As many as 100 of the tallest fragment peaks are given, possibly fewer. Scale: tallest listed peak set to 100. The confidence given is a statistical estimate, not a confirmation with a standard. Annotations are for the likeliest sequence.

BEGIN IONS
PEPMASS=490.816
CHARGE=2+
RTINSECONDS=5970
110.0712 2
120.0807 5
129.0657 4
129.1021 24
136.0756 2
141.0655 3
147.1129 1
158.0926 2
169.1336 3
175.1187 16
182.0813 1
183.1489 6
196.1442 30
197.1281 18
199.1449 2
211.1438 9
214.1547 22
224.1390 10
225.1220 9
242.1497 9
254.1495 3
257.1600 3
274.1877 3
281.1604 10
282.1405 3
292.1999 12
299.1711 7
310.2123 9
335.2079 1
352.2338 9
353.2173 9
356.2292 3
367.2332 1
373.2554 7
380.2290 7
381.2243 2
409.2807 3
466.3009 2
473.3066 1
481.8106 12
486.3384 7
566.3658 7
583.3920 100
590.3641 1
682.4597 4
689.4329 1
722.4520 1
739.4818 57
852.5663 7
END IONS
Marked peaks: 175.1187: y1 +R | 274.1877: y2 +V | 373.2554: y3 +V | 486.3384: y4 +L | 583.3920: y5 +P | 292.1999: y5(2+) | 682.4597: y6 +V | 739.4818: y7 +G | 852.5663: y8 +L | 242.1497: b2 +QL | 299.1711: b3 +G | 158.0926: y1-NH3 | 257.1600: y2-NH3 | 356.2292: y3-NH3 | 566.3658: y5-NH3 | 722.4520: y7-NH3 | 224.1390: b2-H2O | 225.1220: b2-NH3 | 281.1604: b3-H2O | 380.2290: b4-H2O | 590.3641: b6-H2O | 689.4329: b7-H2O | 214.1547: a2 | 481.8106: precursor-H2O(2+) | 169.1336: int(VP-CO) | 183.1489: int(PL-CO) | 197.1281: int(VP) | 199.1449: int(VV) | 211.1438: int(PL) | 254.1495: int(GVP) | 310.2123: int(VPL) | 367.2332: int(LGVP) | 409.2807: int(VPLV)
Peptide matches:
1) QLGVPLVVR (high, 99%)
Modified residues: none
Calculated monoisotopic mass: 979.6179 Da
Matched intensity: 79%
Taxon: Cupriavidus metallidurans
Cleavage: one end was not made by the enzyme
Order not fixed by the main ion series: none

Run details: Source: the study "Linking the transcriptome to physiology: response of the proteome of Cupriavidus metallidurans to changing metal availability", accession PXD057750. Organism of origin: Cupriavidus metallidurans CH34. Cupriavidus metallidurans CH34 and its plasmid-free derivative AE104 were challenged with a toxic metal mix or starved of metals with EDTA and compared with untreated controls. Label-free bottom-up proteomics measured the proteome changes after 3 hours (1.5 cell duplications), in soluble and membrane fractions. Sample conditions: medium: Tris-buffered mineral salt medium with sodium gluconate. The peptides come from proteins digested with trypsin. Acquisition details: instrument Orbitrap Exploris 480, fragmentation HCD.